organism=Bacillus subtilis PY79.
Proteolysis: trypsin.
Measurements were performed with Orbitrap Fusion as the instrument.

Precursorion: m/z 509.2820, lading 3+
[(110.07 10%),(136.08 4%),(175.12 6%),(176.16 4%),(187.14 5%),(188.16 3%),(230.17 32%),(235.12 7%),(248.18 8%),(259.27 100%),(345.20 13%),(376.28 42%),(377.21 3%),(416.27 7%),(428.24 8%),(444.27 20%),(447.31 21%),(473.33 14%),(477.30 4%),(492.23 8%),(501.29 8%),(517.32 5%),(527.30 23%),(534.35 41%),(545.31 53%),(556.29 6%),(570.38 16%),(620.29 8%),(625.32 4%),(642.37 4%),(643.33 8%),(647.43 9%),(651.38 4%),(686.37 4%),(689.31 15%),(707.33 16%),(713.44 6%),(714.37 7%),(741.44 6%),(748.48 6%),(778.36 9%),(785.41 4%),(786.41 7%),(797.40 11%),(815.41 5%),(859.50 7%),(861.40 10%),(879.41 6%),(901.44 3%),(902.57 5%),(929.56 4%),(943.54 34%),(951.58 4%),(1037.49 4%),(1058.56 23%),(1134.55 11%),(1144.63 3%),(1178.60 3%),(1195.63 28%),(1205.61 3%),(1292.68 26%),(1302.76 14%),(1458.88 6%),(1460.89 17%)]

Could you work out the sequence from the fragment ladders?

Given a precursor m/z of 509.2820 and a charge of 3+, the neutral mass equals 1524.824 Da.

y ladder, read from the C-terminal end, beginning with water plus a proton (19.018):
y1 376.28: +357.26 = K(+229.16)
y2 447.31: +71.03 = A
y3 534.35: +87.04 = S
y4 647.43: +113.08 = L/I
y5 748.48: +101.05 = T
Taking the last y ion from MH+ leaves 777.35 = an unread stretch

We read the b series from the N-terminus, starting from a proton (1.007):
b1 377.21: +376.20 = M(+15.99) with the terminal +229.16
b2 492.23: +115.02 = D
b3 620.29: +128.06 = Q
b4 707.33: +87.04 = S
b5 778.36: +71.03 = A
b6 879.41: +101.05 = T

(tmt)-M(ox)DQSATLSAK(tmt) is the matched peptide, and its calculated mass is 1524.822 Da. The ladders do not distinguish L from I.

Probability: 0.99
Fragment assignments: 230.17 [tag ion] | 376.28 [y1] | 377.21 [b1] | 428.24 [b2-CH4SO] | 447.31 [y2] | 492.23 [b2] | 517.32 [y3-NH3] | 534.35 [y3] | 556.29 [b3-CH4SO] | 620.29 [b3] | 643.33 [b4-CH4SO] | 647.43 [y4] | 689.31 [b4-H2O] | 707.33 [b4] | 714.37 [b5-CH4SO] | 748.48 [y5] | 778.36 [b5] | 815.41 [b6-CH4SO] | 861.40 [b6-H2O] | 879.41 [b6]